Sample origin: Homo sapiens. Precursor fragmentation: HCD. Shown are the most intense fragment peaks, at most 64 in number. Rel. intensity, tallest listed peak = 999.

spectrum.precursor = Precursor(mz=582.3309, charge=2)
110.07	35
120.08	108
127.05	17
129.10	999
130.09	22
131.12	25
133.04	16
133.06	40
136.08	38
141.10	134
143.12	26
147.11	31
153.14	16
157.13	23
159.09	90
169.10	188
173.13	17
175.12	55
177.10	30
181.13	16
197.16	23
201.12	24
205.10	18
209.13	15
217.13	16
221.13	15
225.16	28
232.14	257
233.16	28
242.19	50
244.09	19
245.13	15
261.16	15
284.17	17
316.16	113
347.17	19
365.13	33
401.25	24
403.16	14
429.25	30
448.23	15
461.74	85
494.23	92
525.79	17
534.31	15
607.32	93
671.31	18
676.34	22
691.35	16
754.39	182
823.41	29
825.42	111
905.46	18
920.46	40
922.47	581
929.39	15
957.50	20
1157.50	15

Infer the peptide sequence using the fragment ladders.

Precursor record: m/z 582.3309 | charge 2+ | neutral mass 1162.647 Da.

With water plus a proton (19.018) as the starting point, the y ladder from the C-terminus reads:
y1 175.12: +156.10 = R
y2 232.14: +57.02 = G
y3 347.17: +115.03 = D
y4 494.23: +147.06 = F
y5 607.32: +113.09 = L/I
y6 754.39: +147.07 = F
y7 825.42: +71.03 = A
y8 922.47: +97.05 = P
From the last y ion to the whole peptide (MH+): 241.18 = a mass that would fit K + L/I

Partial sequence: {241.18}PAFLFDGR. Leu and Ile weigh the same, so both are written L.

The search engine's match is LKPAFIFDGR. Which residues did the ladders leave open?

LK weighs 241.179, for the gap of 241.18.
The whole peptide comes to 1162.650 Da, against 1162.647 measured.

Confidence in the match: firm, 99%
Ion assignments:
m/z 175.12: y1
m/z 232.14: y2
m/z 347.17: y3
m/z 494.23: y4
m/z 607.32: y5
m/z 754.39: y6
m/z 825.42: y7
m/z 922.47: y8
m/z 461.74: y8^2
m/z 525.79: y9^2
m/z 242.19: b2
m/z 905.46: y8-NH3
m/z 225.16: b2-NH3
m/z 141.10: int. PA-CO
m/z 169.10: int. PA
m/z 233.16: int. FI-CO
m/z 261.16: int. FI
m/z 316.16: int. PAF
m/z 429.25: int. PAFI
m/z 691.35: int. PAFIFD
m/z 120.08: imm. F